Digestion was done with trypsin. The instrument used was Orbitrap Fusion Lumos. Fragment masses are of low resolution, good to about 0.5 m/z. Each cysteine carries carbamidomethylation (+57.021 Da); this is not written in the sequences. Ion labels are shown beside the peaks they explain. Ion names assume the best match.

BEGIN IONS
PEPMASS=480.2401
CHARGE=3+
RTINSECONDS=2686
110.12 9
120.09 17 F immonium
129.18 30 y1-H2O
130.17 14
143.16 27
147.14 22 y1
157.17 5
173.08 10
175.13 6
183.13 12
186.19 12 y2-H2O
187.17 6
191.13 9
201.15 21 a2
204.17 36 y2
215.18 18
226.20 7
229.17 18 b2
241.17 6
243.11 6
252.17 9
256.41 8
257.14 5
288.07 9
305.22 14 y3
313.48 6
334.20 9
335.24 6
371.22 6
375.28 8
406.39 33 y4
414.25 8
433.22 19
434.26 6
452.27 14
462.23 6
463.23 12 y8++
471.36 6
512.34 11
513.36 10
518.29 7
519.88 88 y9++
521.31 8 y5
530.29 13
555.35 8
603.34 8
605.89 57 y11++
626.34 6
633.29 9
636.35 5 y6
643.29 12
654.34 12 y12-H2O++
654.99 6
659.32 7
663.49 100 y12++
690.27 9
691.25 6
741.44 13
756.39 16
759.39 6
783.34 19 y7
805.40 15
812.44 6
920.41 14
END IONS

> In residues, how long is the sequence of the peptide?
Number of residues: 13.

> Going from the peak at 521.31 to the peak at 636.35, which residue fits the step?
Between the peaks lies a gap of 115.04, matching aspartate (D), for which the residue mass is 115.03.

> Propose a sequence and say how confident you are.
IDGDLK(+14.02)FDDTTGK (prob. 0.85)

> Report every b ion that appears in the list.
b2.

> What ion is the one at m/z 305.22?
You are looking at y3 at m/z 305.22, which corresponds to the last 3 residues (TGK), charge 1+.